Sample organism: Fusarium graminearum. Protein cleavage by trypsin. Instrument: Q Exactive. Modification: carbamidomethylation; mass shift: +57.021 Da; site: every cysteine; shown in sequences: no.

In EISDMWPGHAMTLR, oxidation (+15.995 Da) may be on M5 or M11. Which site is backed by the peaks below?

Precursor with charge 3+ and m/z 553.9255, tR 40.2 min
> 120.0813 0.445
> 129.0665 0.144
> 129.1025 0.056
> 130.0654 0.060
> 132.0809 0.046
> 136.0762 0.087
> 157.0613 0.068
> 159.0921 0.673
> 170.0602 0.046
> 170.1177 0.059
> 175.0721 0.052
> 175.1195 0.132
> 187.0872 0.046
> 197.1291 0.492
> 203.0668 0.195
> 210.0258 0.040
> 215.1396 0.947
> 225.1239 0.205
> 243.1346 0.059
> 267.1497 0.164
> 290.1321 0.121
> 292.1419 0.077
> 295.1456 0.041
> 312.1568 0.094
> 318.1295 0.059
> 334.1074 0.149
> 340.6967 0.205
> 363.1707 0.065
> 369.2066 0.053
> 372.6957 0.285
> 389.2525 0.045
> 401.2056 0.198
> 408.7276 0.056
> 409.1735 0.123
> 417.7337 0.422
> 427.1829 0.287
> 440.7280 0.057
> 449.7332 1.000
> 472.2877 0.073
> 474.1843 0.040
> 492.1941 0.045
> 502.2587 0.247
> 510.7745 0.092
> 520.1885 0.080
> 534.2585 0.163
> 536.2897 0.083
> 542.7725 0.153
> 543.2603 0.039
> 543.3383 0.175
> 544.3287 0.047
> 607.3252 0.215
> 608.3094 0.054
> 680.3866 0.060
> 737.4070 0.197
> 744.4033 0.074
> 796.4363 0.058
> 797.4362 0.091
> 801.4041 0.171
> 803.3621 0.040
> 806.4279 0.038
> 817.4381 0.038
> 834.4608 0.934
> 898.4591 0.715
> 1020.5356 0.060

The peptide is EISDMWPGHAM[+15.9949]TLR, with the modification on M11. Agreement with y_6 2+ at 372.6957, y_8 2+ at 449.7332 and y_8 at 898.4591 is found for M11 but not for M5.

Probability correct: 99%
Peak assignments:
* 159.0921 = W immonium
* 175.0721 = internal-SD-CO
* 175.1195 = y_1
* 203.0668 = internal-SD
* 215.1396 = a_2
* 225.1239 = b_2-H2O
* 243.1346 = b_2
* 290.1321 = internal-MW-CO
* 292.1419 = internal-PGH
* 312.1568 = b_3-H2O
* 318.1295 = internal-MW
* 334.1074 = internal-SDM
* 340.6967 = y_6-CH4SO 2+
* 369.2066 = y_7-CH4SO 2+
* 372.6957 = y_6 2+
* 389.2525 = y_3
* 401.2056 = y_7 2+
* 417.7337 = y_8-CH4SO 2+
* 427.1829 = b_4-H2O
* 440.7280 = y_8-H2O 2+
* 449.7332 = y_8 2+
* 472.2877 = y_4-CH4SO
* 510.7745 = y_9-CH4SO 2+
* 520.1885 = internal-SDMW
* 534.2585 = y_9-NH3 2+
* 536.2897 = y_4
* 542.7725 = y_9 2+
* 607.3252 = y_5
* 680.3866 = y_6-CH4SO
* 737.4070 = y_7-CH4SO
* 801.4041 = y_7
* 834.4608 = y_8-CH4SO
* 898.4591 = y_8
* 1020.5356 = y_9-CH4SO